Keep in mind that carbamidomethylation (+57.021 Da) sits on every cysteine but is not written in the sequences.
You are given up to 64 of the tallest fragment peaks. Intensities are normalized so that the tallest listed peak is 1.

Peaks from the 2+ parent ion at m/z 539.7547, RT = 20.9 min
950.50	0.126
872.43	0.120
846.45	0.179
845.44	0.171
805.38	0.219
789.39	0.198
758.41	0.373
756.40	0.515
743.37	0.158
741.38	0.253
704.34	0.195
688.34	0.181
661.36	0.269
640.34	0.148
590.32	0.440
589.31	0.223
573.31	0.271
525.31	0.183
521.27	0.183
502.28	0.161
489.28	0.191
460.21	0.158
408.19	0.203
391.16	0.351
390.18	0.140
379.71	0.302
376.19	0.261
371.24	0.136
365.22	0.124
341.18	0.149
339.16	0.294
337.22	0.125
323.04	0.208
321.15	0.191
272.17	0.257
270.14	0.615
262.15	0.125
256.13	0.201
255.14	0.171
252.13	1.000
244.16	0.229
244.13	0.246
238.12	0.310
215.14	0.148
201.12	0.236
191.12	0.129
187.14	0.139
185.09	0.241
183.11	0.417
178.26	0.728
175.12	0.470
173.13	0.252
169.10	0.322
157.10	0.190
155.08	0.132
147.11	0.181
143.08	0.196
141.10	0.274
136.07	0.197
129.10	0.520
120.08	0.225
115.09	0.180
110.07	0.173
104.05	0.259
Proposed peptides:
1. AAM(+15.99)TDAMVPR (0.90)
2. AAMTDAM(+15.99)VPR (0.05)
The site of the modification is ambiguous.
Elemental formula: C43H75N13O15S2
Calculated monoisotopic mass: 1077.4947 Da
Share of listed intensity explained: 19%
Bond coverage: 8 of 9
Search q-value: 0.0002
Species: Homo sapiens
Residues the ladder does not order: none
Fragment matches for the leading candidate: 104.05 M immonium; 115.09 a2; 143.08 b2; 175.12 y1; 255.14 y2-NH3; 272.17 y2; 371.24 y3; 391.16 b4; 460.21 y8-NH3^2; 502.28 y4; 573.31 y5; 688.34 y6; 789.39 y7; 872.43 y8-CH4SO

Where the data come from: This sample is of Homo sapiens origin. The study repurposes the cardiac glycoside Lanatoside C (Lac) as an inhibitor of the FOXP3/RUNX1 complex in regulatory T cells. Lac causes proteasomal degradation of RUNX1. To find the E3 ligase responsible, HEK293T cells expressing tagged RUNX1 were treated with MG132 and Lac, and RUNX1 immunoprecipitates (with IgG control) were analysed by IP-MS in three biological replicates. Recorded for this sample: strain: HEK293T expressing RUNX1-Clu-Myc; genotype: overexpression of RUNX1-Clu-Myc; treatment: MG132 then Lanatoside C; dose: MG132 5 µM; time: MG132 1 h, then Lanatoside C 6 h. Cleaved with trypsin. Acquisition: HCD on Orbitrap Fusion Lumos.